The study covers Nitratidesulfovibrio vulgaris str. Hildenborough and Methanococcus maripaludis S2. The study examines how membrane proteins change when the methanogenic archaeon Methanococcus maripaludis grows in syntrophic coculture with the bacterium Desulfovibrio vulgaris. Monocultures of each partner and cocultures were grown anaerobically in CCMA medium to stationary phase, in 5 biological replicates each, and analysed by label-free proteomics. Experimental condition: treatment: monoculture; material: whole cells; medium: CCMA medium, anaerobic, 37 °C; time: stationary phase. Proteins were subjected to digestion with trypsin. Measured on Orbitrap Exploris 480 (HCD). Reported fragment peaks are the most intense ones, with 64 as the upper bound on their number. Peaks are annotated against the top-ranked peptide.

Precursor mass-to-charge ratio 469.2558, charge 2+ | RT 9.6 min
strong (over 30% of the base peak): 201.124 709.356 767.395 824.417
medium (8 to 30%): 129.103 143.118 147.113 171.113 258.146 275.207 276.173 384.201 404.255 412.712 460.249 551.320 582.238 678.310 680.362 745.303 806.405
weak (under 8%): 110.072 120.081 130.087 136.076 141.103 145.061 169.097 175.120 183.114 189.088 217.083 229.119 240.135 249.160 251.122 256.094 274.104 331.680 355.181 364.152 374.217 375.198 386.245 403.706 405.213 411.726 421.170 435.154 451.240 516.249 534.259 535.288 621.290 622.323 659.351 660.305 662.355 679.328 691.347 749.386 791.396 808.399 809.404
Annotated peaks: y1 +K = 147.11, y3 +KE = 404.26, y4 +F = 551.32, y5 +E = 680.36, y6 +S = 767.40, y6^2 = 384.20, y7 +G = 824.42, y7^2 = 412.71, b2 +LG = 171.11, b3 +S = 258.15, b5 +EF = 534.26, b6 +K = 662.36, b6^2 = 331.68, b7 +E = 791.40, y1-18 = 129.10, y1-17 = 130.09, y3-18 = 386.25, y6-18 = 749.39, y6-18^2 = 375.20, y7-18 = 806.41, y7-18^2 = 403.71, b3-18 = 240.14, b5-18 = 516.25, a2 = 143.12, precursor-18^2 = 460.25, GS internal = 145.06, SE-28 internal = 189.09, SE internal = 217.08, GSE-18 internal = 256.09, GSE internal = 274.10, FK internal = 276.17, SEF internal = 364.15, EFK internal = 405.21, GSEF internal = 421.17, imm(F) = 120.08
Possible identities:
1) LGSEFKEK: confident, 99%
Modified residues: none
Formula: C42H68N10O14
Calculated mass: 936.4916 Da
Matched intensity: 63%
Bonds covered: 7 of 7
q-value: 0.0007
Species: Methanococcus maripaludis
Precursor neutral mass: 936.497 Da